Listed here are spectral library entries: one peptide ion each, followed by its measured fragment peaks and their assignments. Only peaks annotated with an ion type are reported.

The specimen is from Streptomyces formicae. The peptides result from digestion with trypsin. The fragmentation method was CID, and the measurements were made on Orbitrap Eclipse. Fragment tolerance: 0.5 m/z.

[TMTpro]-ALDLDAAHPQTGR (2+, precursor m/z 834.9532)
376.26 27 b(1)
489.26 29 b(2)
558.32 100 y(5)
559.37 46 y(5) M+1
604.40 88 b(3)
605.29 42 b(3) M+1
695.37 29 y(6)
717.51 22 b(4)
804.50 22 a(5)
1065.54 35 y(10)
1111.69 28 b(8)
Conf.: very strong

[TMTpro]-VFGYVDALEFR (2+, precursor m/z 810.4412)
305.26 7 y(2)-NH3
322.14 24 y(2)
376.27 12 a(1)
404.33 37 b(1)
551.37 13 b(2)
608.42 6 b(3)
635.39 100 y(5)
636.29 8 y(5) M+1
750.33 5 y(6)
771.41 12 b(4)
801.44 6 precursor-H2O++
849.42 5 y(7)
870.54 9 b(5)
985.52 97 b(6)
986.51 9 b(6) M+1
1012.50 5 y(8)
1056.58 13 b(7)
1069.54 28 y(9)
1169.60 13 b(8)
1216.62 89 y(10)
1217.65 10 y(10) M+1
1298.68 48 b(9)
1299.60 3 b(9) M+1
1445.68 8 b(10)
Conf.: very strong